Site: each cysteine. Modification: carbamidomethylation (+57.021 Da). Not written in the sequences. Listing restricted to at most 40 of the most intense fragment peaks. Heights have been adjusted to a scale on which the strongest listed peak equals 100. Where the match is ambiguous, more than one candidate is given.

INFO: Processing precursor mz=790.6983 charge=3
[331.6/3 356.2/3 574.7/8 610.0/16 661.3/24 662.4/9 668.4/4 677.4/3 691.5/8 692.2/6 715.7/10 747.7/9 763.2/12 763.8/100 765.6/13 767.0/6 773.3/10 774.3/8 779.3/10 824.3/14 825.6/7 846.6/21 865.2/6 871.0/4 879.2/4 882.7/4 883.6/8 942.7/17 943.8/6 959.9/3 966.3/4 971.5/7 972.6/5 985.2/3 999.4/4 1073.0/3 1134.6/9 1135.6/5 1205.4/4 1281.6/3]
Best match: EPM(ox)IGVNQELAYFYPELFR and a calcium ion in place of two protons (+37.947 Da), position not fixed by the fragments
Certainty: 40%
Observed mass: 2369.073 Da
Assigned peaks:
  356.2 b3-H2O
  574.7 b10-H2O^2 or b10-NH3^2
  610.0 b11-H2O^2
  661.3 y5
  662.4 y5 M+1
  691.5 b12-H2O^2
  824.3 y6
  846.6 b14-H2O^2
  942.7 y15^2
  971.5 y7
  972.6 y7 M+1
  1134.6 y8
  1135.6 y8 M+1
  1205.4 y9

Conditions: The specimen is from Mus musculus. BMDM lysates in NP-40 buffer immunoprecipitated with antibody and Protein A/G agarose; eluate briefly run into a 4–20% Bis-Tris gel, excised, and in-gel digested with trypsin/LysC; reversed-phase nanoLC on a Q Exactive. Cleaved with trypsin. MS instrument: Q Exactive. Fragment m/z values are accurate only to about 0.5.